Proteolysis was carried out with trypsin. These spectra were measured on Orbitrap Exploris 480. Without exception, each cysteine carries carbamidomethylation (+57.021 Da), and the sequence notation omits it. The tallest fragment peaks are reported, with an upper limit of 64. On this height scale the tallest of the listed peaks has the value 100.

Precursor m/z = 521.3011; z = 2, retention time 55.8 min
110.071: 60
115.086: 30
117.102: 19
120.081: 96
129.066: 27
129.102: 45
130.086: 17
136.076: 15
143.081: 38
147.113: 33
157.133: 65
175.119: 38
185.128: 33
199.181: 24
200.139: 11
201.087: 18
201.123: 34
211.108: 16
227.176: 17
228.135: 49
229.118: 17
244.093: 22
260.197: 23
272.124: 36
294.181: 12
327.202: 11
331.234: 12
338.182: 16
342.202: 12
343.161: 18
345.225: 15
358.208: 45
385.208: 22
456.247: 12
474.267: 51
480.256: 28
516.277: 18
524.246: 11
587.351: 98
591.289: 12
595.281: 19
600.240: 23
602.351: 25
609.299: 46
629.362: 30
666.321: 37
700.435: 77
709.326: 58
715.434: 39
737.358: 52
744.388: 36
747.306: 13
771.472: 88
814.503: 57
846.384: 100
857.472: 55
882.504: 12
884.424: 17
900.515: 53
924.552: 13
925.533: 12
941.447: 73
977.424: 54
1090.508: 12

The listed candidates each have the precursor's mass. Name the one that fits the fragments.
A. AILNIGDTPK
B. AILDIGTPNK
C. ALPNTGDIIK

It's B: AILDIGTPNK. Count the b and y ions that match: 4 for A, 7 for B and 4 for C.

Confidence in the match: almost certain, 99%
Labelled peaks: y1-H2O = 129.102, y1-NH3 = 130.086, y1 = 147.113, a2 = 157.133, b2 = 185.128, y3 = 358.208, y5 = 516.277, y6 = 629.362, y7 = 744.388, y8 = 857.472
Likely interfering peptide: VQVIGDVIAK (2+, m/z 521.32): b2 = 228.135, b3 = 327.202, y3 = 331.234, y6 = 602.351, y7 = 715.434, y8 = 814.503